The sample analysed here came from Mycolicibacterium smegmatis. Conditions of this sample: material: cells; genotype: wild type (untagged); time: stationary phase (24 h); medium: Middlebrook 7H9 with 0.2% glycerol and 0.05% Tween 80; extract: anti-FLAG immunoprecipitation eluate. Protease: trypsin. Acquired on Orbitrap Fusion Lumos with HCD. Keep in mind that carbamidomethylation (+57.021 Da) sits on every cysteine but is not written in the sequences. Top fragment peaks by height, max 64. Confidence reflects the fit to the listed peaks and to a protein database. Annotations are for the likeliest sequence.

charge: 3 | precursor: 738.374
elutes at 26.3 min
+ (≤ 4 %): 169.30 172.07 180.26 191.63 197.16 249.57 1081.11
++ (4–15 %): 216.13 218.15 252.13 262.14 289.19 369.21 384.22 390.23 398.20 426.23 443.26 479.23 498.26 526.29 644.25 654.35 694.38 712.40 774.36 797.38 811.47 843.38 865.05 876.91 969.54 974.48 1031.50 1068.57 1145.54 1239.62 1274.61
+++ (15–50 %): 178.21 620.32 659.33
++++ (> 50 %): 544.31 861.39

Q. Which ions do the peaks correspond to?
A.
y2 +AK 218.15
y3 +A 289.19
y4 +T 390.23
y6 +PG 544.31
y7 +D 659.33
y8 +D 774.36
y9 +S 861.39
y10 +L 974.48
y11 +G 1031.50
y12 +N 1145.54
b2 +SK 216.13
b4 +NL 443.26
b7 +PAT 712.40
b8 +V 811.47
b11 +EGA 1068.57
b13 +NG 1239.62
b13++ 620.32
y6-H2O 526.29
y9-H2O 843.38
y10-NH3++ 479.23
y19-H2O++ 876.91
b4-NH3 426.23
b7-H2O 694.38
int. NG 172.07
int. PATV 369.21
int. PGTAA 398.20
int. PATVE 498.26

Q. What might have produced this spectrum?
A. SKNLPATVEGANGLSDDPGTAAK
Reliability: 99%

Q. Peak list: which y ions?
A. y2, y3, y4, y6, y7, y8, y9, y10, y11 and y12.

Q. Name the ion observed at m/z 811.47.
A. m/z 811.47 is identified as b8, representing the first 8 residues (SKNLPATV), charge 1+.

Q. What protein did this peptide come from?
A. EcsC protein family protein (MSMEG_5048, A0R2B0), residues 8 to 30.